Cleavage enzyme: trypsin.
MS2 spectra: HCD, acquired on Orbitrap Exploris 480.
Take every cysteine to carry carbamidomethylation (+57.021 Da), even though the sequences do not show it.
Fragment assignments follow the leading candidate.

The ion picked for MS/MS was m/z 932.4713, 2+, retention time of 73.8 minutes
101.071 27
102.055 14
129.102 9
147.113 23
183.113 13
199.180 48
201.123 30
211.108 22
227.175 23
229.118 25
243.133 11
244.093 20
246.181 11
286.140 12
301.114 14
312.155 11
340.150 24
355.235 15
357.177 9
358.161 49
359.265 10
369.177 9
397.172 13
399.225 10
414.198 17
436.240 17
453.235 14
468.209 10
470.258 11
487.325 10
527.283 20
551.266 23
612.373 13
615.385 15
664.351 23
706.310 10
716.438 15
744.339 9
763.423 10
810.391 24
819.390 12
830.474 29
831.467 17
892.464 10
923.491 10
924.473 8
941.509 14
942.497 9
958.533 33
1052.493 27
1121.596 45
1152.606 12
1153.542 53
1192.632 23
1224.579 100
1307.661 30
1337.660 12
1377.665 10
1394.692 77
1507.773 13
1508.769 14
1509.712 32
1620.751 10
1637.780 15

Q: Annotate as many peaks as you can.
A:
147.113: y1 +K
436.240: y4 +TTS
551.266: y5 +D
664.351: y6 +L
763.423: y7 +V
892.464: y8 +E
1052.493: y9 +C
1153.542: y10 +T
1224.579: y11 +A
1337.660: y12 +I
1394.692: y13 +G
1509.712: y14 +D
1637.780: y15 +Q
819.390: y15^2
227.175: b2 +LI
355.235: b3 +Q
470.258: b4 +D
527.283: b5 +G
129.102: y1-H2O
1377.665: y13-NH3
1620.751: y15-NH3
810.391: y15-H2O^2
453.235: b4-NH3
199.180: a2
244.093: internal-QD
286.140: internal-DGI
301.114: internal-QDG
357.177: internal-IQD
414.198: internal-IQDG
101.071: Q immonium
102.055: E immonium

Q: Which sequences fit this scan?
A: {"LIQDGIATCEVLDTTSK": 0.99}
Further peaks fit a co-eluting peptide: EVELSDAYQNTGAQLVK [z=2] - b2 229.118, y2 246.181, b3 358.161, y3 359.265, y4 487.325, y6 615.385, b7 744.339, y8 830.474, y9 958.533, y10 1121.596, y11 1192.632, y12 1307.661, y14 1507.773